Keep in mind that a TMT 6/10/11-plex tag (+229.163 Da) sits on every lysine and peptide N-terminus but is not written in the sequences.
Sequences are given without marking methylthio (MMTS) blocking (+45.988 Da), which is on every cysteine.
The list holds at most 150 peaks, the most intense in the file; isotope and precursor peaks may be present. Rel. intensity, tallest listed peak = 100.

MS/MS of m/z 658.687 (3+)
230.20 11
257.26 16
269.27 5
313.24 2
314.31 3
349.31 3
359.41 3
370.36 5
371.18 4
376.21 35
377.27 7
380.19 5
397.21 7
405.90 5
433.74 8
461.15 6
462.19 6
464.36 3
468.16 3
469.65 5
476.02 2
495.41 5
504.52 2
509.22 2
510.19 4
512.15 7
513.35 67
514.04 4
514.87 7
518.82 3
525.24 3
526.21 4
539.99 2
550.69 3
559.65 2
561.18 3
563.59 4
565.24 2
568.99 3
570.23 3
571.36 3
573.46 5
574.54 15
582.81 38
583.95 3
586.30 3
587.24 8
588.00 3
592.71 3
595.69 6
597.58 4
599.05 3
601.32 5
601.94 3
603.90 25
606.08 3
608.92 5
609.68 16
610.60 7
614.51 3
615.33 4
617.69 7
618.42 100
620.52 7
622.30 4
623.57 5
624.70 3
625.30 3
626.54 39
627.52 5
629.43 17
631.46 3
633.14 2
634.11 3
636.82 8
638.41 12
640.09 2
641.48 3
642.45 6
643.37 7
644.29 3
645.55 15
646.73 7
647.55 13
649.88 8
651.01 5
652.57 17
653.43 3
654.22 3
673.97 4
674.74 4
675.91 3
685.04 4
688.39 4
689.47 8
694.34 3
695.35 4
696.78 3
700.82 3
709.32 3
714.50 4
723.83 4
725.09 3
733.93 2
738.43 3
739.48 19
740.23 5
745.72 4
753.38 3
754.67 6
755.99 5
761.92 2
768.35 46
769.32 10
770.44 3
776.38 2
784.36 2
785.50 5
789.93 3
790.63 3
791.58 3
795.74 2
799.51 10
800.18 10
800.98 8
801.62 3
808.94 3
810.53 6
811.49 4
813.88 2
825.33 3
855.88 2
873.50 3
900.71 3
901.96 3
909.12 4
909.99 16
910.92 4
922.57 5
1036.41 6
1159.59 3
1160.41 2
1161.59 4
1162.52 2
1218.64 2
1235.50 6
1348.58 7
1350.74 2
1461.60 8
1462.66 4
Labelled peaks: y2^2+ at 257.26, y1 at 376.21, y2 at 513.35, b2 at 526.21, b9^2+ at 582.81, y9^2+ at 603.90, b10^2+ at 618.42, y3 at 626.54, y3 isotope at 627.52, y4 at 739.48, b5 at 768.35, b5 isotope at 769.32, y13^2+ at 799.51, b13^2+ at 800.18, y5 at 810.53, y5 isotope at 811.49, b8 at 1036.41, b10 at 1235.50, b11 at 1348.58, b12 at 1461.60, b12 isotope at 1462.66
First choice: FCAGNPGNQALLHK - almost certain, 99%
Mods: only the fixed ones; Formula: C81[13C]8H142N22[15N]2O22S2; Theoretical neutral mass: 1973.0381 Da; Share of listed intensity explained: 43%; Cleavages seen: 9 of 13; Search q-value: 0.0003; Species: Homo sapiens; Measured neutral mass: 1973.039 Da

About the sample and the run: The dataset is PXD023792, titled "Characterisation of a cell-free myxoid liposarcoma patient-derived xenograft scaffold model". The sample derives from Homo sapiens. Conditions of this sample: material: decellularised tumour scaffold; clinical group: myxoid liposarcoma. Proteins were proteolysed with trypsin. Instrument: Orbitrap Fusion, CID. Fragment masses are of low resolution, good to about 0.5 m/z.